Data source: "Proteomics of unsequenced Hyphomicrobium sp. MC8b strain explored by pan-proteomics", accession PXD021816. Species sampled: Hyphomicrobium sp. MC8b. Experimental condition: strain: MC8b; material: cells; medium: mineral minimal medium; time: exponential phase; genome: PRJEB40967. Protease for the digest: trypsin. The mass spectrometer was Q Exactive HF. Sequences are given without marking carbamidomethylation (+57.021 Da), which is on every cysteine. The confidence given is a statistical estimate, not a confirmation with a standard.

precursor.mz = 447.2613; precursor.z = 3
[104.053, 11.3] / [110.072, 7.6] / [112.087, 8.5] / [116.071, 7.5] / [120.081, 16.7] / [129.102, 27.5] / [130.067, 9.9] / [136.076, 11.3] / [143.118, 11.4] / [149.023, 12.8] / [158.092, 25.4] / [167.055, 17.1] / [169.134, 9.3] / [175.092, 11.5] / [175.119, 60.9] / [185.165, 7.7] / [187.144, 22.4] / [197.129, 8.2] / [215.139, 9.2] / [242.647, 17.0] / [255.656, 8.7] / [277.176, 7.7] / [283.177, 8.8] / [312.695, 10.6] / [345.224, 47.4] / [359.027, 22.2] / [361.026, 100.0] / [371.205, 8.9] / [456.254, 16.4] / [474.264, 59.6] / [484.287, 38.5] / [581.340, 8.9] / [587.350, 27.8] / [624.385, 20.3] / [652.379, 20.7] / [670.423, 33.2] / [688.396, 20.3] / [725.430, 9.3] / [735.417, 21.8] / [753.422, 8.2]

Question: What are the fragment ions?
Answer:
- 175.119: y1
- 345.224: y3
- 474.264: y4
- 587.350: y5
- 688.396: y6
- 484.287: b4
- 242.647: b4++
- 581.340: b5
- 652.379: b6
- 753.422: b7
- 158.092: y1-NH3
- 456.254: y4-H2O
- 735.417: b7-H2O
- 185.165: a2
- 624.385: a6
- 725.430: a7
- 187.144: internal TL-CO
- 197.129: internal TL-H2O
- 215.139: internal TL
- 371.205: internal VRD
- 112.087: immonium R-NH3

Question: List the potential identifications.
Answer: LVRDPATLEGLR
Assignment confidence: secure

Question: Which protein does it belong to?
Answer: PTS IIA-like nitrogen-regulatory protein PtsN (SAMN04488557_0273, A0A1I7MUA7, Hyphomicrobium facile), residues 122 to 133; number of other genes with the same peptide: 1.

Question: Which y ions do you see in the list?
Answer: y1, y3, y4, y5 and y6.

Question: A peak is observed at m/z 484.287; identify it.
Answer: m/z 484.287 = b4; the first 4 residues (LVRD), charge 1+.